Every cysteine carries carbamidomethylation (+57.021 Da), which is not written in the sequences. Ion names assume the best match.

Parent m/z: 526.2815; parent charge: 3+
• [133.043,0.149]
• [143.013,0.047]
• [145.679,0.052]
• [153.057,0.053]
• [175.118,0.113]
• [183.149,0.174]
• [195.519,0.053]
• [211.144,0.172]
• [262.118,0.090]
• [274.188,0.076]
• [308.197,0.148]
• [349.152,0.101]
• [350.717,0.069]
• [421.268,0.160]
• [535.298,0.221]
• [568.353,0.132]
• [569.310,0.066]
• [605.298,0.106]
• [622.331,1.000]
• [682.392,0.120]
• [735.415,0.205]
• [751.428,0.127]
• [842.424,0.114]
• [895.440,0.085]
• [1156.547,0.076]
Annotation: y(1) +R = 175.12 | y(2) +V = 274.19 | y(4) +NF = 535.30 | y(5) +S = 622.33 | y(6) +L = 735.42 | y(7) +C = 895.44 | y(9) +FN = 1156.55 | b(2) +LP = 211.14 | b(3) +P = 308.20 | b(5) +LF = 568.35 | b(6) +N = 682.39 | b(7) +C = 842.42 | y(5)-NH3 = 605.30 | a(2) = 183.15 | internal FN = 262.12 | internal SNF = 349.15 | internal PPLFN = 569.31 | imm. C(cam) = 133.04
Sequence: LPPLFNCLSNFVR (99%)
Modifications: only the fixed ones
Mass error: -0.3 ppm
Explained intensity: 85%
Protein match: U3 small nucleolar RNA-associated protein 10 (UTP10, P42945)
Species: Saccharomyces cerevisiae
Neutral mass: 1575.823 Da
Order not fixed by the main ion series: L1-P2, N10-F11

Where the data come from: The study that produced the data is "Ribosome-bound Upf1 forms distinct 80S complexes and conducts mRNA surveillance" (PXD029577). The analysed material came from Saccharomyces cerevisiae. The sample: method: Orbitrap Fusion Lumos, C-terminal FLAG tag dataset. The protease used was trypsin.